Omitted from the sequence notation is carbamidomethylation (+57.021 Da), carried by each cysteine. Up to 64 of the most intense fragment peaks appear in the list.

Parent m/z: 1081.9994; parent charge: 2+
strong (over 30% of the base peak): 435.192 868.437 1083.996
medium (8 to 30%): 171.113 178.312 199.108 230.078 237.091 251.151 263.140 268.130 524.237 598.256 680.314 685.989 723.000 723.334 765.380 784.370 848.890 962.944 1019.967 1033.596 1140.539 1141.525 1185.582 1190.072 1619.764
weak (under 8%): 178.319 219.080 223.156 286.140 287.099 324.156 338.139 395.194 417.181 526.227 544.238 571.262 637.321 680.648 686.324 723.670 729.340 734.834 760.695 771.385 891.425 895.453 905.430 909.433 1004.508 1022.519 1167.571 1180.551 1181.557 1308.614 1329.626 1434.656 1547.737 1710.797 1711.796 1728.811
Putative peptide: NDGIGSPPEAELQGSLYPTSM (prob. 90%)
Modifications: none | Chemical formula: C92H143N23O35S | Precursor mass error: +0.2 ppm | Share of listed intensity explained: 38% | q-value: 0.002 | Protein match: FRAS1-related extracellular matrix protein 2 (FREM2, Q5SZK8) | Location: 2713-2733 | Observed mass: 2161.984 Da | Termini: one end was not made by the enzyme | Residues the ladder does not order: N1-D2, I4-S6, P7-L12, G14-L16, S20-M21
Peak identities: 219.080 is y2-H2O, 230.078 is b2, 237.091 is y2, 286.140 is internal DGI, 287.099 is b3, 324.156 is internal PPE, 338.139 is y3, 395.194 is internal PPEA, 417.181 is y4-H2O, 435.192 is y4, 524.237 is internal PPEAE, 526.227 is b6-H2O, 544.238 is b6, 598.256 is y5, 637.321 is internal PPEAEL, 1180.551 is b12, 1181.557 is b12 13C, 1308.614 is b13, 1434.656 is b15-H2O, 1547.737 is b16-H2O, 1619.764 is y15, 1710.797 is b17-H2O, 1711.796 is b17-NH3, 1728.811 is b17

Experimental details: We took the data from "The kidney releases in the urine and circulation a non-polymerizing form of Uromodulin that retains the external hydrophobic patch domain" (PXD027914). Sampled organism(s): Homo sapiens. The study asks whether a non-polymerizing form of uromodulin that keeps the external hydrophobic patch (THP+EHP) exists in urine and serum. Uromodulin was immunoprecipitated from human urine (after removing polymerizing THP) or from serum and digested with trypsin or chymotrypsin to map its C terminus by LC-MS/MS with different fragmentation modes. Experimental condition: method: Orbitrap Fusion Lumos, chymotrypsin digest, EThcD. The digestion used chymotrypsin. Tandem mass spectra were obtained by HCD.